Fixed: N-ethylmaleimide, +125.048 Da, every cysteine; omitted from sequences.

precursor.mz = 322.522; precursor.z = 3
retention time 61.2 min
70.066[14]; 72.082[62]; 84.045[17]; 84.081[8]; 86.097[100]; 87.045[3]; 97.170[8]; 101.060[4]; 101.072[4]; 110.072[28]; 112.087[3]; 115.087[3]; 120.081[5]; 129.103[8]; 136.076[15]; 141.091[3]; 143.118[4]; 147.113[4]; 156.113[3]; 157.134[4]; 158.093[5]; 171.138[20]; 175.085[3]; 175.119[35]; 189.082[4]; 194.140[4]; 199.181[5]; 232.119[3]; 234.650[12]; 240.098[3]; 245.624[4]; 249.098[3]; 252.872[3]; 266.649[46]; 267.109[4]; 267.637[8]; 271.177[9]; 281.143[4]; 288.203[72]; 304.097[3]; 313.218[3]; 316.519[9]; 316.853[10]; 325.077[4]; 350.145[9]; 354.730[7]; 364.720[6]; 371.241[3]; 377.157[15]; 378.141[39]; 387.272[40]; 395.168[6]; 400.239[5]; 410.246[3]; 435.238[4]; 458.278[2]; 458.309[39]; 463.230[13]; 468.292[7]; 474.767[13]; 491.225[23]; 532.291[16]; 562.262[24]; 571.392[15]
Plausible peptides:
- QEHLAVLR - 99%
Modifications: none
Chemical formula: C42H72N14O12
Calculated monoisotopic mass: 964.5454 Da
Share of listed intensity explained: 68%
Order not shown by the fragments: Q1-E2
Peak labels:
m/z 72.08: V immonium
m/z 84.05: E-H2O immonium
m/z 86.10: L/I immonium
m/z 101.07: a1
m/z 110.07: H immonium
m/z 112.09: R-NH3 immonium
m/z 158.09: y1-NH3
m/z 175.12: y1
m/z 189.08: b3-H2O++
m/z 194.14: y3++
m/z 240.10: b2-H2O
m/z 245.62: b4-H2O++
m/z 249.10: internal-EH-H2O
m/z 267.11: internal-EH
m/z 271.18: y2-NH3
m/z 281.14: b5-H2O++
m/z 288.20: y2
m/z 316.52: parent-H2O+++
m/z 316.85: parent-H2O+++ M+1
m/z 354.73: y6++
m/z 377.16: b3-H2O
m/z 378.14: b3-NH3
m/z 387.27: y3
m/z 395.17: b3
m/z 410.25: y7-H2O++
m/z 458.31: y4
m/z 491.23: b4-NH3
m/z 562.26: b5-NH3
m/z 571.39: y5

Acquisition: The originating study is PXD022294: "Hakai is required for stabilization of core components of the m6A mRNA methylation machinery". The sample was taken from Drosophila melanogaster. Experimental condition: strain: S2R+; material: cells; genotype: control knockdown (lacZ dsRNA). enzyme=trypsin. Acquisition details: instrument Q Exactive Plus, fragmentation HCD.